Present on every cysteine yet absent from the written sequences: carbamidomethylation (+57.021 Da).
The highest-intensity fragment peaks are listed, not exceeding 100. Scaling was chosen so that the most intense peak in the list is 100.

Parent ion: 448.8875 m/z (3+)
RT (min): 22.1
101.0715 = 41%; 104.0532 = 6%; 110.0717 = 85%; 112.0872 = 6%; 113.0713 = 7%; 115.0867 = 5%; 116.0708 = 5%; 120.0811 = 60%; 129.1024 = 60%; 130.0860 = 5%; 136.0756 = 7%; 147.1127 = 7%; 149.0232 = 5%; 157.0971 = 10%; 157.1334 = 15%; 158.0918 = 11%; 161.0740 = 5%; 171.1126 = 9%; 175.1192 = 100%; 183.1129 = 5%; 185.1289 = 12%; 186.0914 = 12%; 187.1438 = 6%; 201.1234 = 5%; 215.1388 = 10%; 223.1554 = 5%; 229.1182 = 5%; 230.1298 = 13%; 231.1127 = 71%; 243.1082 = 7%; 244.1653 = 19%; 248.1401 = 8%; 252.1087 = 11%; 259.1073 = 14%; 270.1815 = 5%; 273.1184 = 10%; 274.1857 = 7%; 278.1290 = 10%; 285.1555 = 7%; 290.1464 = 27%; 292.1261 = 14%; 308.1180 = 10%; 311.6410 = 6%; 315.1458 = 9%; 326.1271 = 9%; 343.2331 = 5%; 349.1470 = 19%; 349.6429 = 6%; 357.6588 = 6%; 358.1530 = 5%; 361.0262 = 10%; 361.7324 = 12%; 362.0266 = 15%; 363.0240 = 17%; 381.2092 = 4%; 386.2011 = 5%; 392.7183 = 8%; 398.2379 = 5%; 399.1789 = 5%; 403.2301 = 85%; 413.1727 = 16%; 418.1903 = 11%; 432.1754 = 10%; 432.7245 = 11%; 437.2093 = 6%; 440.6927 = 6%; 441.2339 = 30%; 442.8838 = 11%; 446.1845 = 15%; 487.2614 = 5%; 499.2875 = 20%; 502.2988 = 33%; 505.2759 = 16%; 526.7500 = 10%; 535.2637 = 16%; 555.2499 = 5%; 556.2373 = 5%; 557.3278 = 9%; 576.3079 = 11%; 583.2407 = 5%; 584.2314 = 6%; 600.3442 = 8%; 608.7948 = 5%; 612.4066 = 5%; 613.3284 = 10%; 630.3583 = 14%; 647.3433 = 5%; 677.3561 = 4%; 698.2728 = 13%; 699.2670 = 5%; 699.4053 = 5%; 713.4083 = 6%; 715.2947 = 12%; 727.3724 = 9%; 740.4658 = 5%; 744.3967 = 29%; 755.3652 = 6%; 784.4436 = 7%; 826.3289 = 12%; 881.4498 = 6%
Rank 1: QFGMHNQVLDR, 99%
Elemental formula: C57H89N19O17S
Theoretical neutral mass: 1343.6405 Da
Intensity explained: 58%
Backbone bonds with an ion: 9 of 10
Source protein: Periplasmic chaperone PpiD (MXAN_2644, Q1D910)
Location: 86-96
Neutral mass: 1343.641 Da
Annotation: {"175.12": "y1", "403.23": "y3", "110.07": "Imm-H", "120.08": "Imm-F", "101.07": "a1", "502.30": "y4", "441.23": "y7++", "744.40": "y6", "290.15": "y2", "349.15": "b6-H2O++", "535.26": "y9++", "413.17": "b7-H2O++", "446.18": "b4-H2O", "292.13": "b5-H2O++", "259.11": "b2-NH3", "630.36": "y5", "698.27": "b6-NH3", "826.33": "b7-NH3", "715.29": "b6", "432.72": "y7-NH3++", "442.88": "p-H2O+++", "158.09": "y1-NH3", "252.11": "int. HN", "526.75": "y9-NH3++", "613.33": "y5-NH3", "273.12": "y2-NH3", "326.13": "int. GMH", "727.37": "y6-NH3", "315.15": "b3-H2O", "248.14": "a2", "243.11": "int. NQ", "349.64": "b6-NH3++", "584.23": "b5-NH3", "104.05": "Imm-M", "112.09": "Imm-R-NH3", "229.12": "int. LD", "583.24": "b5-H2O", "201.12": "int. LD-CO", "358.15": "b6++", "608.79": "y10++", "386.20": "y3-NH3"}

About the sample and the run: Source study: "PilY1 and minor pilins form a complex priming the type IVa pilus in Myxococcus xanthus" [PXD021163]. This one is from Myxococcus xanthus DK 1622. Sample details: strain: DK1622 derivative. Proteins were digested with trypsin. Source instrument: Q Exactive.